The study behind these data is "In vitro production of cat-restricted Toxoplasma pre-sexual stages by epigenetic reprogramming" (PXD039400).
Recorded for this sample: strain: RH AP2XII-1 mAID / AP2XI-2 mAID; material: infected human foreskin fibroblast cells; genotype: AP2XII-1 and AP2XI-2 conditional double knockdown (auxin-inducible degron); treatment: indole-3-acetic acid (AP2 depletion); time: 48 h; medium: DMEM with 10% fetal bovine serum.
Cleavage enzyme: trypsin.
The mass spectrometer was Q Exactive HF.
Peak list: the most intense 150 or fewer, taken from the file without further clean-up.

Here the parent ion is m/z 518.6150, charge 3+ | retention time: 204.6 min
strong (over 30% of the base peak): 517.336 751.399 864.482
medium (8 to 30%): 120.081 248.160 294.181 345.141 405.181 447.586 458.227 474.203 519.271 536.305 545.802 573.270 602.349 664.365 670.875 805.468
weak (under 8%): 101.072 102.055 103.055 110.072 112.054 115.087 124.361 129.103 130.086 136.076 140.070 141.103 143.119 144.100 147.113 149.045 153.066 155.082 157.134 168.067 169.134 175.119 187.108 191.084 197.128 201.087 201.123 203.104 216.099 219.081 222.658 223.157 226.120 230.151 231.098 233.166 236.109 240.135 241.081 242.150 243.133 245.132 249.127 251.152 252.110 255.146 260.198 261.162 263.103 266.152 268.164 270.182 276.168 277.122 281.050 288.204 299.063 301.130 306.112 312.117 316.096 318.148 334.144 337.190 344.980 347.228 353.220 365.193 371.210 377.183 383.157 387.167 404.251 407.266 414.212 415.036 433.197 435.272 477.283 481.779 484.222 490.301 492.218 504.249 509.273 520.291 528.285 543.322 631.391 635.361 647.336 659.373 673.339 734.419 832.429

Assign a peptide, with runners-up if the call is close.
VSM(ox)AVSVLSQELFK, 99%

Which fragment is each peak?
* 101.072 = imm(Q)
* 102.055 = imm(E)
* 120.081 = imm(F)
* 129.103 = y1-H2O
* 130.086 = y1-NH3
* 147.113 = y1
* 187.108 = b2
* 191.084 = M(ox)A-CO internal
* 201.123 = LS internal
* 216.099 = SQ internal
* 219.081 = M(ox)A internal
* 233.166 = LF-CO internal
* 243.133 = EL internal
* 261.162 = LF internal
* 276.168 = y2-H2O
* 294.181 = y2
* 306.112 = SM(ox)A internal
* 318.148 = M(ox)AV internal
* 334.144 = b3
* 345.141 = SQE internal
* 377.183 = a4
* 387.167 = b4-H2O
* 405.181 = b4
* 407.266 = y3
* 458.227 = LSQE internal
* 504.249 = b5
* 536.305 = y4
* 573.270 = b6-H2O
* 647.336 = y5-NH3
* 664.365 = y5
* 751.399 = y6
* 864.482 = y7

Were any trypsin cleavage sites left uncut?
The peptide contains none.

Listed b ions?
b2, b3, b4 and b5.